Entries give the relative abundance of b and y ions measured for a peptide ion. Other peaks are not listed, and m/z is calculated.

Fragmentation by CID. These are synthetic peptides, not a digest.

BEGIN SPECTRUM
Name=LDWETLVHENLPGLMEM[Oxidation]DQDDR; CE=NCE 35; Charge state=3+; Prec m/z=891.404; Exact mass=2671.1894
mass/charge	abundance [%]	label
290.146	4	y(2)
405.173	3	y(3)
415.198	1	b(3)
462.672	2	y(7)²⁺
528.192	6	y(8)²⁺
533.231	5	y(4)
544.240	3	b(4)
613.245	1	y(10)²⁺
619.296	6	b(10)²⁺
645.288	2	b(5)
648.258	11	y(5)
661.771	100	y(11)²⁺
675.838	19	b(11)²⁺
718.313	15	y(12)²⁺
724.364	4	b(12)²⁺
752.875	6	b(13)²⁺
758.372	4	b(6)
775.335	2	y(13)²⁺
795.294	14	y(6)
809.417	29	b(14)²⁺
839.856	5	y(14)²⁺
857.440	6	b(7)
874.937	19	b(15)²⁺
908.385	14	y(15)²⁺
924.336	21	y(7)
939.459	8	b(16)²⁺
957.920	10	y(16)²⁺
994.499	3	b(8)
1012.976	9	b(17)²⁺
1014.462	5	y(17)²⁺
1055.377	26	y(8)
1064.985	12	y(18)²⁺
1070.490	2	b(18)²⁺
1123.542	3	b(9)
1129.507	3	y(19)²⁺
1134.519	7	b(19)²⁺
1168.461	3	y(9)
1192.033	5	b(20)²⁺
1222.547	6	y(20)²⁺
1225.482	7	y(10)
1237.585	11	b(10)
1249.546	5	b(21)²⁺
1280.060	2	y(21)²⁺
1322.535	33	y(11)
1350.669	75	b(11)
1504.743	2	b(13)
1617.827	4	b(14)
1748.868	1	b(15)
END SPECTRUM

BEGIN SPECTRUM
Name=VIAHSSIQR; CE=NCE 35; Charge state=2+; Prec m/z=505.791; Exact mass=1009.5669
mass/charge	abundance [%]	label
175.119	4	y(1)
213.160	10	b(2)
284.197	3	b(3)
295.666	1	y(5)²⁺
303.178	3	y(2)
364.196	44	y(6)²⁺
399.714	100	y(7)²⁺
416.262	3	y(3)
421.256	16	b(4)
456.257	15	y(8)²⁺
590.326	50	y(5)
595.320	2	b(6)
708.404	2	b(7)
727.385	22	y(6)
798.422	48	y(7)
836.462	5	b(8)
END SPECTRUM

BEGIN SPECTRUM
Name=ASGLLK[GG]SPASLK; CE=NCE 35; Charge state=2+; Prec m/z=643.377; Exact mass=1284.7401
mass/charge	abundance [%]	label
216.098	2	b(3)
260.197	4	y(2)
301.679	13	y(6)²⁺
329.182	10	b(4)
347.229	10	y(3)
418.266	2	y(4)
422.748	3	y(7)²⁺
442.266	16	b(5)
470.267	2	b(9)²⁺
479.290	28	y(8)²⁺
515.319	34	y(5)
535.832	11	y(9)²⁺
564.343	36	y(10)²⁺
570.325	2	b(11)²⁺
602.351	100	y(6)
607.859	8	y(11)²⁺
684.404	49	b(6)
771.436	17	b(7)
844.489	78	y(7)
868.489	1	b(8)
939.526	10	b(9)
957.573	39	y(8)
1026.558	5	b(10)
1070.657	1	y(9)
1127.678	2	y(10)
1139.642	9	b(11)
END SPECTRUM

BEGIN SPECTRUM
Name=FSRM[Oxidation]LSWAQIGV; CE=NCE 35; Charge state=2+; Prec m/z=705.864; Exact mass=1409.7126
mass/charge	abundance [%]	label
288.192	14	y(3)
369.684	3	b(6)²⁺
391.209	4	b(3)
416.250	9	y(4)
462.723	2	b(7)²⁺
487.287	17	y(5)
498.242	4	b(8)²⁺
538.244	6	b(4)
562.271	66	b(9)²⁺
618.813	100	b(10)²⁺
632.329	3	y(11)²⁺
647.324	72	b(11)²⁺
651.328	23	b(5)
673.367	28	y(6)
738.360	19	b(6)
760.399	9	y(7)
873.483	2	y(8)
924.440	42	b(7)
995.477	37	b(8)
1020.518	2	y(9)
1123.535	51	b(9)
1236.619	3	b(10)
END SPECTRUM

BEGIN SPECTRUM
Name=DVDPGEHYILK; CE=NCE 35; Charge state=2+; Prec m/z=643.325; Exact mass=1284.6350
mass/charge	abundance [%]	label
215.103	2	b(2)
260.197	1	y(2)
330.130	4	b(3)
430.237	1	y(7)²⁺
478.764	100	y(8)²⁺
536.344	20	y(4)
585.811	6	y(10)²⁺
613.246	1	b(6)
673.403	3	y(5)
859.467	2	y(7)
956.520	20	y(8)
1026.453	2	b(9)
1071.547	5	y(9)
1139.537	3	b(10)
END SPECTRUM

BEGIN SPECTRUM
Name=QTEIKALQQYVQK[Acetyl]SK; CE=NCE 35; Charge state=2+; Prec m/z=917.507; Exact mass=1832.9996
mass/charge	abundance [%]	label
359.156	8	b(3)
404.250	22	y(3)
456.761	1	b(8)²⁺
472.240	7	b(4)
525.783	1	y(8)²⁺
532.309	22	y(4)
582.325	8	y(9)²⁺
600.335	2	b(5)
617.843	1	y(10)²⁺
631.377	22	y(5)
651.856	2	b(11)²⁺
671.372	6	b(6)
681.891	18	y(11)²⁺
715.886	2	b(12)²⁺
738.433	40	y(12)²⁺
784.456	25	b(7)
794.441	38	y(6)
800.938	12	b(13)²⁺
802.954	19	y(13)²⁺
844.454	21	b(14)²⁺
853.478	20	y(14)²⁺
922.499	7	y(7)
1040.573	7	b(9)
1050.558	57	y(8)
1163.642	56	y(9)
1203.637	7	b(10)
1234.679	100	y(10)
1302.705	20	b(11)
1362.774	33	y(11)
1430.764	17	b(12)
1475.858	9	y(12)
1600.869	6	b(13)
1604.901	4	y(13)
1687.901	2	b(14)
END SPECTRUM